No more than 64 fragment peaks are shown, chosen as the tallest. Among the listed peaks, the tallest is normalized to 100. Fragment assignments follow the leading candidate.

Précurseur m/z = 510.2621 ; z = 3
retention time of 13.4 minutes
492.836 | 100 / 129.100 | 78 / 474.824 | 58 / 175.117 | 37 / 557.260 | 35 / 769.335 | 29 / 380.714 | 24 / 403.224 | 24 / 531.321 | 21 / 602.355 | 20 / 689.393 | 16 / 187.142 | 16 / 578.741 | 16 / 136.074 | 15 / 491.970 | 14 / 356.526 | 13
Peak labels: [(175.117, "y(1)+"), (403.224, "y(3)+"), (531.321, "y(4)+"), (602.355, "y(5)+"), (689.393, "y(6)+"), (380.714, "y(7)++"), (557.260, "b(5)+"), (769.335, "b(7)+")]
Possible identities:
1. VARDDPDASAKLDR (prob. 0.99)
Molecular formula: C62H105N21O24
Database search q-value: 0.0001
Observed mass: 1527.764 Da
Stretches of unproven order: V1-D5, P6-D7, L12-D13

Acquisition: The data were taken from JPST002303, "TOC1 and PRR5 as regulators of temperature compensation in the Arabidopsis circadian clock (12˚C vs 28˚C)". Source species: Arabidopsis thaliana. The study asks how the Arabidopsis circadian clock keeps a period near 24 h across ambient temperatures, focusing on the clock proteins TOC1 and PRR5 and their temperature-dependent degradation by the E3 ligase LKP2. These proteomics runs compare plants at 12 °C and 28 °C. Digestion was done with trypsin. The instrument was Orbitrap Exploris 480, and the fragmentation method was HCD.